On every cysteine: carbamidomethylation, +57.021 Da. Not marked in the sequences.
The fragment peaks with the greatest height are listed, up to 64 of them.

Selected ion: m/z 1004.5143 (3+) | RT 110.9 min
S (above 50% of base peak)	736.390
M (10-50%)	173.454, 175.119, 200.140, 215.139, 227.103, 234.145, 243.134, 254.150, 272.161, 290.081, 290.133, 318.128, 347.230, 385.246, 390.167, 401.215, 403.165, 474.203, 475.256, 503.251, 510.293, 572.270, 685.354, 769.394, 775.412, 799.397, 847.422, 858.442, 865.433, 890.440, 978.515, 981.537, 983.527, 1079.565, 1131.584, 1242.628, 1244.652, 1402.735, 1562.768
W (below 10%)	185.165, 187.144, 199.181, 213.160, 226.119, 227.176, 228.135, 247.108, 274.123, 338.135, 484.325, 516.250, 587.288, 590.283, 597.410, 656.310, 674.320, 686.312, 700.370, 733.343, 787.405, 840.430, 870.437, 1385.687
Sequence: ASILCELAINKEEANIYTLEPEYISK
Posterior probability: 50%
Other contenders: ASILCELALNKEEANIYTLEPEYISK, probability 50%
These differ only by I and L, which have the same mass.
Neutral mass: 3010.521 Da
Fragment assignments (first sequence):
187.144  int TL-28
199.181  int IL-28
200.140  int IN-28
215.139  int TL
227.103  int EP
227.176  int IL
228.135  int IN
234.145  y2
243.134  int EL
254.150  b3-18
272.161  b3
274.123  int LC
290.081  int CE
347.230  y3
385.246  b4
390.167  int PEY
403.165  int LCE
474.203  int CELA
503.251  int PEYI
510.293  y4
516.250  int ILCE
590.283  int PEYIS
656.310  b6-18
674.320  b6
736.390  y6
769.394  b7-18
787.405  b7
840.430  b8-18
847.422  y7-18
858.442  b8
865.433  y7
978.515  y8
1079.565  y9
1242.628  y10

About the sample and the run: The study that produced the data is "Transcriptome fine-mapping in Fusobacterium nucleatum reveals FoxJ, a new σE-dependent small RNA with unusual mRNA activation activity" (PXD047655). The specimen is from Fusobacterium nucleatum subsp. nucleatum ATCC 23726. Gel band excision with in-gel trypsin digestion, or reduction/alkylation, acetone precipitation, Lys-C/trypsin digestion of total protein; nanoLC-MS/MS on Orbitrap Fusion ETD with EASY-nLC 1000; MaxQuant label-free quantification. Sample details: strain: ATCC 23726; material: cells; genome: NZ_CP028109.1. Enzyme: trypsin. The instrument in this experiment was Orbitrap Fusion; ions were fragmented by HCD.